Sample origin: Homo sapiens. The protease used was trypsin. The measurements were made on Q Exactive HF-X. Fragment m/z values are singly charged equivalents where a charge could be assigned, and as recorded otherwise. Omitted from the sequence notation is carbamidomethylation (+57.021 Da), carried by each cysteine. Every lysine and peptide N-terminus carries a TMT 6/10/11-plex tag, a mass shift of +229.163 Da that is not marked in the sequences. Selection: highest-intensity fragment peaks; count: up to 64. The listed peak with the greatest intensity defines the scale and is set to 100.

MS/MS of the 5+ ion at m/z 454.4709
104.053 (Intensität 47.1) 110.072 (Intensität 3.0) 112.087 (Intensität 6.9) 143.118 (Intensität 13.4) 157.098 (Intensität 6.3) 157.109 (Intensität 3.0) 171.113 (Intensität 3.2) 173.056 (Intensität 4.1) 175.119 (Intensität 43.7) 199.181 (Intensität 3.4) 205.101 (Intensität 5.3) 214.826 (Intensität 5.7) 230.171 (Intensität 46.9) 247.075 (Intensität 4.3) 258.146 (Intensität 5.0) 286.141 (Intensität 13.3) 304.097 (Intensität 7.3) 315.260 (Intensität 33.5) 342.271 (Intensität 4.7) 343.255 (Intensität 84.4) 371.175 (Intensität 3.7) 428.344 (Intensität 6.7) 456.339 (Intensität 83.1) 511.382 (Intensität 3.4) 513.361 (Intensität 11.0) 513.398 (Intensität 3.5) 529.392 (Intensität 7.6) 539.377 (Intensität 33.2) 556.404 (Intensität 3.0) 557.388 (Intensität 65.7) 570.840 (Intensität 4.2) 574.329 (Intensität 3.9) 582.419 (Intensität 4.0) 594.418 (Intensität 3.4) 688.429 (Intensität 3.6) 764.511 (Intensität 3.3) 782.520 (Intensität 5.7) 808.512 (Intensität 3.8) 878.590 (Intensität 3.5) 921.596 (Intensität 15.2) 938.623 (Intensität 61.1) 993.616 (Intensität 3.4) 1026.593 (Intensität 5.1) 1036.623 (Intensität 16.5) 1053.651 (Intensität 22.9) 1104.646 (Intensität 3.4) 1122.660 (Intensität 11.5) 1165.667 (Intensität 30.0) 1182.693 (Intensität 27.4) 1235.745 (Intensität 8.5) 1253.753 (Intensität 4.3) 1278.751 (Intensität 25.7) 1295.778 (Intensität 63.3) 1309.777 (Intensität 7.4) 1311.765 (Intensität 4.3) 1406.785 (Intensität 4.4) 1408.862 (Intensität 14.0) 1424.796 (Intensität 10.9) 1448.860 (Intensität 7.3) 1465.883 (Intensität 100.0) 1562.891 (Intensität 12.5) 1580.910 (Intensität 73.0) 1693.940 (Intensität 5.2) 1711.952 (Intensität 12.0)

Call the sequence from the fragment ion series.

The precursor ion (m/z 454.4709, charge 5+) has a neutral mass of 2267.318 Da.

y series read C-terminus first; origin at water plus a proton (19.018):
y1 175.119: +156.101 = R
y? 938.623: +763.504 = a gap that this step does not resolve
y? 1053.651: +115.028 = D
y? 1182.693: +129.042 = E
y? 1295.778: +113.085 = L/I
y? 1408.862: +113.084 = L/I
y? 1465.883: +57.021 = G
y? 1580.910: +115.027 = D
y? 1711.952: +131.042 = M
Difference between MH+ and the last y ion: 556.37 = a gap that this step does not resolve

The b series is read from the N-terminus and starts from a proton (1.007):
b1 343.255: +342.248 = L/I with the terminal +229.16
b2 456.339: +113.084 = L/I
b3 557.388: +101.049 = T
b4 688.429: +131.041 = M

That gives LLTMDGLLED{763.504}R; these steps do not settle the rest. L stands for leucine or isoleucine, which have the same mass.

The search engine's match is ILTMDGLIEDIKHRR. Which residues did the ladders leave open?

763.504 = IK(tmt)HR (calculated 763.502)
The peptide's calculated mass is 2267.319 Da.

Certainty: 99%
Identified fragments: 104.05 M immonium | 110.07 H immonium | 112.09 R-NH3 immonium | 143.12 int GL-CO | 157.11 y1-H2O | 171.11 int GL | 173.06 int DG | 175.12 y1 | 230.17 whole tag | 247.08 int MD | 286.14 int DGL | 304.10 int MDG | 315.26 a1 | 343.26 b1 | 428.34 a2 | 456.34 b2 | 529.39 a3 | 539.38 b3-H2O | 557.39 b3 | 688.43 b4 | 764.51 int IKHR | 808.51 y4-NH3 | 921.60 y5-NH3 | 938.62 y5 | 1036.62 y6-NH3 | 1053.65 y6 | 1165.67 y7-NH3 | 1182.69 y7 | 1278.75 y8-NH3 | 1295.78 y8 | 1408.86 y9 | 1448.86 y10-NH3 | 1465.88 y10 | 1562.89 y11-H2O | 1580.91 y11 | 1693.94 y12-H2O | 1711.95 y12